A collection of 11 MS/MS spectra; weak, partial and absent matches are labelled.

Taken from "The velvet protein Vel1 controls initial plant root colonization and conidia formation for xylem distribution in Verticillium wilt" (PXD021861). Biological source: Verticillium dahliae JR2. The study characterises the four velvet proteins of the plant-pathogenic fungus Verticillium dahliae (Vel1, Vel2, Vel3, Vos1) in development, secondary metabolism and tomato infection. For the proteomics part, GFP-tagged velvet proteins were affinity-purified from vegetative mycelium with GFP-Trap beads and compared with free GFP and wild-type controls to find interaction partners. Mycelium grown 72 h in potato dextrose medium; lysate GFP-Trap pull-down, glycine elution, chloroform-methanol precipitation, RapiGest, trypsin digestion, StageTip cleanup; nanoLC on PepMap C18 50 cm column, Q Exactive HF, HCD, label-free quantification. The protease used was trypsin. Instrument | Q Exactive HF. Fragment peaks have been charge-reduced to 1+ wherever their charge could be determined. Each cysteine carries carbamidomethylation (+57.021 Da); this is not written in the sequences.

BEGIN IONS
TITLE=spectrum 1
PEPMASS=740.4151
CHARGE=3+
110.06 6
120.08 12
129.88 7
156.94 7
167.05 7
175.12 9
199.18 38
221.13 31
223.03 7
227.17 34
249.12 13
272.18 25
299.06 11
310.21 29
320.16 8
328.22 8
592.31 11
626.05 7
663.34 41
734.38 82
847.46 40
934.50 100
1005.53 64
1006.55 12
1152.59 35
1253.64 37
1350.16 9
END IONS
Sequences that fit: unknown

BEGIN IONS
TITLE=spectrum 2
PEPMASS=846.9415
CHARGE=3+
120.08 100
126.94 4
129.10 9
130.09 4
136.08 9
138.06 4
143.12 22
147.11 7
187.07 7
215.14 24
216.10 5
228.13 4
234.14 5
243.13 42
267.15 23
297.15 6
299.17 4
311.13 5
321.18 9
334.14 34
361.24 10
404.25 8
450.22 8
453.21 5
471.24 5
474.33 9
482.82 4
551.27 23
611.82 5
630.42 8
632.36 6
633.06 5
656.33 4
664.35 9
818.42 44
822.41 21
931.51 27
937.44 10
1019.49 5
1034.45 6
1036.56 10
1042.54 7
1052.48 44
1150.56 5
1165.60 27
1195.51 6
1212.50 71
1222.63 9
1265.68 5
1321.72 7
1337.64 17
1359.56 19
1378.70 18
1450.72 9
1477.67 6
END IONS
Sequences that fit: no reliable match

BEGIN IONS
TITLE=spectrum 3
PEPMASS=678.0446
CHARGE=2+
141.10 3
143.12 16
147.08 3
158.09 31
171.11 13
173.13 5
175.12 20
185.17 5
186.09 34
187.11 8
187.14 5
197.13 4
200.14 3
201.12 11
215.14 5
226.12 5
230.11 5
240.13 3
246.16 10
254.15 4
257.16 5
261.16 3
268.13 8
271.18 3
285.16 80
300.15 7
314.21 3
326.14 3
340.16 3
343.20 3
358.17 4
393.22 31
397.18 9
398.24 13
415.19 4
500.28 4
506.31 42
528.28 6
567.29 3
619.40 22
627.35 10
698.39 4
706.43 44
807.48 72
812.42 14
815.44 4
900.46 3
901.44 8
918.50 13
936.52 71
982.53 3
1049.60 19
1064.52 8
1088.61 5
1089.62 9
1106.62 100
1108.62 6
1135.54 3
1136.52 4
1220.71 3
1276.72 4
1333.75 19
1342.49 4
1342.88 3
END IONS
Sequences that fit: unknown

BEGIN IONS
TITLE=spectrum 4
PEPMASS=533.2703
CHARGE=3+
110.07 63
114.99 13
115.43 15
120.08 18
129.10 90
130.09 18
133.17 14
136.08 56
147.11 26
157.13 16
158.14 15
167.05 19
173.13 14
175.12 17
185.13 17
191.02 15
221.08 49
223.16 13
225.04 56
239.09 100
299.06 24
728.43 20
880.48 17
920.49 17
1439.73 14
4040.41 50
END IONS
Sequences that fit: unknown

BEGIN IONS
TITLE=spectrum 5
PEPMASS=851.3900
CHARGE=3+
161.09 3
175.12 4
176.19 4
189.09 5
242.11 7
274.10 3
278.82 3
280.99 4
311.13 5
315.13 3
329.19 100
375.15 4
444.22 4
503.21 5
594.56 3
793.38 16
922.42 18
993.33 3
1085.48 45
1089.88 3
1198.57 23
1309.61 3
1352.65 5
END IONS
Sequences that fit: no reliable match

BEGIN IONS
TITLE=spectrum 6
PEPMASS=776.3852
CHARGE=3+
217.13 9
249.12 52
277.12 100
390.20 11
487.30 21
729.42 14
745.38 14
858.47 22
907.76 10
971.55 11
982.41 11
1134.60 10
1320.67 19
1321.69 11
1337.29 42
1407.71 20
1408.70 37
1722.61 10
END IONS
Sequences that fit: no reliable match

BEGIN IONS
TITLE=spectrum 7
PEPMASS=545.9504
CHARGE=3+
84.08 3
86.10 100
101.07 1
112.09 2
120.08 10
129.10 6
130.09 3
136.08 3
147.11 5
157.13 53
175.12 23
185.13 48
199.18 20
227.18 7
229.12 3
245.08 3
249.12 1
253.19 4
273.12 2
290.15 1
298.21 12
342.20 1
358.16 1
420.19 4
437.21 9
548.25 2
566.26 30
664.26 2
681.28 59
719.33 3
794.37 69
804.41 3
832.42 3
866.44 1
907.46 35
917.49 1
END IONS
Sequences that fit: no peptide assigned

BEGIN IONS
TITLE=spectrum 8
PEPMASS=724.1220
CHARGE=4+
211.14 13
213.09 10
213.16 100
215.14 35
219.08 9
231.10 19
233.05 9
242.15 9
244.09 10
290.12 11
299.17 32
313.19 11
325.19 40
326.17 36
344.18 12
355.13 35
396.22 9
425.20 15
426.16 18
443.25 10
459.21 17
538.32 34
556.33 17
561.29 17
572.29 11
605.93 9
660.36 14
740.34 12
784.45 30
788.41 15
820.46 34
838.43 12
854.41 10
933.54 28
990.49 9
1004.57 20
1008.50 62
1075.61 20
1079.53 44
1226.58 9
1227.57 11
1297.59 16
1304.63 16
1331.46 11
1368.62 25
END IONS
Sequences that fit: no reliable match

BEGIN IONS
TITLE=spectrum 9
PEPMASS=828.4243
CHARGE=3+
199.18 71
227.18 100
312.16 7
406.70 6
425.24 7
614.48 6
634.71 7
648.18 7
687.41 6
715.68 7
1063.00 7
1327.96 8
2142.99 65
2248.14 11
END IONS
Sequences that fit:
#1 LLESTAHREGLWDSQVAACIAR | 0.35
Assigned peaks: a2 199.18; b2 227.18; b4-H2O 425.24; b19^2 1063.00

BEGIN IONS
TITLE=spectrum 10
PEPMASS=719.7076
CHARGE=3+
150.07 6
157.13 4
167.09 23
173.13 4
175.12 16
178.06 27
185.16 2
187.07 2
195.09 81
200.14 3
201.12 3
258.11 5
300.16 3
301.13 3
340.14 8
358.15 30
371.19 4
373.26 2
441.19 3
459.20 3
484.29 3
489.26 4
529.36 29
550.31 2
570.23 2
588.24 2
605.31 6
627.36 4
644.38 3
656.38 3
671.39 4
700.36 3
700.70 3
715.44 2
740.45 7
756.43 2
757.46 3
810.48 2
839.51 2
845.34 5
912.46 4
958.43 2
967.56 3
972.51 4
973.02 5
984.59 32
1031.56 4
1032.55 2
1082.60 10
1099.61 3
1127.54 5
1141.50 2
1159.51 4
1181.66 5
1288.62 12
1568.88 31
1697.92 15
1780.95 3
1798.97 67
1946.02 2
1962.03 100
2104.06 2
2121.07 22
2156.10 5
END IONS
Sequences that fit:
#1 GHYTEGAELVDQVLDVVRR via the M+1 peak | 0.90
Assigned peaks: a2 167.09; y1 175.12; EG internal 187.07; b2 195.09; EGA internal 258.11; HY internal 301.13; b3-H2O 340.14; b3 358.15; GAEL internal 371.19; b4-H2O 441.19; b4 459.20; y8-NH3^2 484.29; y4 529.36; y9^2 550.31; b5-H2O 570.23; b5 588.24; y5-NH3 627.36; y5 644.38; y6-NH3 740.45; y13^2 756.43; y6 757.46; y7-NH3 839.51; b8 845.34; b9 958.43; y8-NH3 967.56; y17-H2O^2 972.51; y8 984.59; y9-NH3 1082.60; y10-NH3 1181.66; y14 1568.88; y15 1697.92; y16-H2O 1780.95; y16 1798.97; y17 1962.03; prec 2156.10

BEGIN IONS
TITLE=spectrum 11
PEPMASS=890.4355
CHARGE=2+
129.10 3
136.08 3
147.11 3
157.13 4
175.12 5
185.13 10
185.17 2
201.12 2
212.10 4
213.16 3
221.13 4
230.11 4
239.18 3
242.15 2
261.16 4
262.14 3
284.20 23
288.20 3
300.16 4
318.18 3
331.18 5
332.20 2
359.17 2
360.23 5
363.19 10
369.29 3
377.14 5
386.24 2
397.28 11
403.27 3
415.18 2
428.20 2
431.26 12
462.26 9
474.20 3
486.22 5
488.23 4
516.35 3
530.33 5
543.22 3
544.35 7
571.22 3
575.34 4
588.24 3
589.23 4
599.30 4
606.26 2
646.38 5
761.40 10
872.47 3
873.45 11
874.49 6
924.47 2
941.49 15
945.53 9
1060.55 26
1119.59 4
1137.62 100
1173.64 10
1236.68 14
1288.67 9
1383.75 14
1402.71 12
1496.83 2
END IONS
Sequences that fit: no peptide assigned